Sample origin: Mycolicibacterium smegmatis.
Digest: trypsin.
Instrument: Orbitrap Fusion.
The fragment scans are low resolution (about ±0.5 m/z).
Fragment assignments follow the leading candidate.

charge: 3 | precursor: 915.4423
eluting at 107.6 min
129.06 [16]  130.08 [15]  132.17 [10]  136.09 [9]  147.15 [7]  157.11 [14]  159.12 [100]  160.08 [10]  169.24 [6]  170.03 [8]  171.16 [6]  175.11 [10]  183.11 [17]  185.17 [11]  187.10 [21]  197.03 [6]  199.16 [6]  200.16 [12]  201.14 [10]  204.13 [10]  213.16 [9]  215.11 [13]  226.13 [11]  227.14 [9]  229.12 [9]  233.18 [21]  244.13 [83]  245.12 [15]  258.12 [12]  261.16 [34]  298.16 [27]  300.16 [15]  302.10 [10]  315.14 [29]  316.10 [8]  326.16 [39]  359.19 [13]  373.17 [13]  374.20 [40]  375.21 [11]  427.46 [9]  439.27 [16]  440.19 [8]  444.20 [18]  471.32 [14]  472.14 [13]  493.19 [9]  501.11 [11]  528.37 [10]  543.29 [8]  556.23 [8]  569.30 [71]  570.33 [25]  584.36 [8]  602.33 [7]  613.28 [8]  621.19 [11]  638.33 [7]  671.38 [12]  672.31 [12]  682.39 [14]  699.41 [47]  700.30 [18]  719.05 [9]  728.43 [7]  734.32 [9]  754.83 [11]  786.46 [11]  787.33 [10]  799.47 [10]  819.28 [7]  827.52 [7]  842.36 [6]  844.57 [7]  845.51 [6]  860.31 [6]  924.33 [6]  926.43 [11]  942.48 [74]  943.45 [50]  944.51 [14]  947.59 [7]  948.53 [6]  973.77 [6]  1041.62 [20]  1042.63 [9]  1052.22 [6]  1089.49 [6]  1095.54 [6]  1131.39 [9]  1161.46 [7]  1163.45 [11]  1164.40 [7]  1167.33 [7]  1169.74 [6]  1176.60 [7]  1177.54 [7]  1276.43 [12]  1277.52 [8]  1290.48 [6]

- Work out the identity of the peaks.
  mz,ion
159.12,Imm-W
244.13,y2
942.48,y8
569.30,y5
943.45,y8 13C
570.33,y5 13C
187.10,a2
1041.62,y9
444.20,a5
129.06,y1-H2O
682.39,y6
373.17,a4
215.11,b2
359.19,y3
258.12,a3
671.38,b8
1276.43,b13
226.13,y2-H2O
1163.45,b12
136.09,Imm-Y
1042.63,y9 13C
543.29,b6
1277.52,b13 13C
827.52,y7-H2O
1164.40,b12 13C
147.15,y1
197.03,b2-H2O
1290.48,b24-H2O^2
1169.74,y10

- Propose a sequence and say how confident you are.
  VDADAAGADM[Oxidation]DDILWQVPYLPIDPK (99%)

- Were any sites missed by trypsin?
  Zero.